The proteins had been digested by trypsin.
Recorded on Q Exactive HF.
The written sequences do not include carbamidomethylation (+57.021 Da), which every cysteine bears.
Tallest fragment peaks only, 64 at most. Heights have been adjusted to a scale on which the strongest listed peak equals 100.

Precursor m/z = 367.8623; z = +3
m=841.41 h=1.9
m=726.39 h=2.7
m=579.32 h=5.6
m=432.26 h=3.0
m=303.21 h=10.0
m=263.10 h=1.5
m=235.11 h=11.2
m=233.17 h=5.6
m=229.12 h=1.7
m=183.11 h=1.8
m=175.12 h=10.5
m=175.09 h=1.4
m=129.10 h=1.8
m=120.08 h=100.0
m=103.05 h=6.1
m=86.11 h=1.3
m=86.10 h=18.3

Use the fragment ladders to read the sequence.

The precursor, m/z 367.8623 with charge state 3+, has neutral mass 1100.565 Da.

The y series goes from the C-terminus, and its starting value is water plus a proton (19.018):
y1 175.12: +156.10 = R
y2 303.21: +128.09 = K
y3 432.26: +129.05 = E
y4 579.32: +147.06 = F
y5 726.39: +147.07 = F
Step from the final y ion to the whole peptide (MH+): 375.18 = residues not identified by this step

From these steps alone: {375.18}FFEKR.

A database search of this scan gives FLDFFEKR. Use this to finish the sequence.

375.18: FLD, 375.179 by calculation
The peptide's calculated mass is 1100.565 Da.

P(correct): 99%
Matched peaks: 86.10 -> immonium L/I; 120.08 -> immonium F; 175.12 -> y1; 229.12 -> internal LD; 233.17 -> a2; 235.11 -> internal DF-CO; 263.10 -> internal DF; 303.21 -> y2; 432.26 -> y3; 579.32 -> y4; 726.39 -> y5